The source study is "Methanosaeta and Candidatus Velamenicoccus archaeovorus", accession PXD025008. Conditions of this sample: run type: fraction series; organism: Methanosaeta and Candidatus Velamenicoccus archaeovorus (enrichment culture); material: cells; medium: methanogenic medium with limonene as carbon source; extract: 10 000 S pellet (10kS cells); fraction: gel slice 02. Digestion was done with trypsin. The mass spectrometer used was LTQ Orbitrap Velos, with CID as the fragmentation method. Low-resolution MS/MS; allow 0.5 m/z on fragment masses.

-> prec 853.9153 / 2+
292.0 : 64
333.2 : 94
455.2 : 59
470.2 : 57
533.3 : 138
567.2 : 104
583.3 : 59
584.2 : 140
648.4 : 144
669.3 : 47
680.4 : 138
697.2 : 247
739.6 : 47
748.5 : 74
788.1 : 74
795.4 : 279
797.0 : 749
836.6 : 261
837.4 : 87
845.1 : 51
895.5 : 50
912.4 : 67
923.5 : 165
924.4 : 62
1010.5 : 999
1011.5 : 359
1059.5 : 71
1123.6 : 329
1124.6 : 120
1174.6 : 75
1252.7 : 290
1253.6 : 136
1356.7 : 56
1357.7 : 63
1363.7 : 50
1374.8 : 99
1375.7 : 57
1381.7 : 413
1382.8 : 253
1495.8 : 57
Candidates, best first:
1. NPNEEISQFDSISVK	99%
Modified residues: none | Explained intensity: 91% | Backbone bonds with an ion: 11 of 14 | Neutral mass: 1705.816 Da
Matched peaks: 333.2 y(3), 455.2 b(4), 533.3 y(5), 567.2 b(5)-NH3, 584.2 b(5), 648.4 y(6), 669.3 a(6), 680.4 b(6)-NH3, 697.2 b(6), 748.5 y(13)(2+), 788.1 y(14)-H2O(2+), 795.4 y(7), 797.0 y(14)(2+), 845.1 parent-H2O(2+), 895.5 b(8)-NH3, 912.4 b(8), 923.5 y(8), 924.4 y(8)+i, 1010.5 y(9), 1011.5 y(9)+i, 1059.5 b(9), 1123.6 y(10), 1124.6 y(10)+i, 1174.6 b(10), 1252.7 y(11), 1253.6 y(11)+i, 1356.7 b(12)-H2O, 1357.7 b(12)-NH3, 1363.7 y(12)-H2O, 1374.8 b(12), 1375.7 b(12)+i, 1381.7 y(12), 1382.8 y(12)+i, 1495.8 y(13)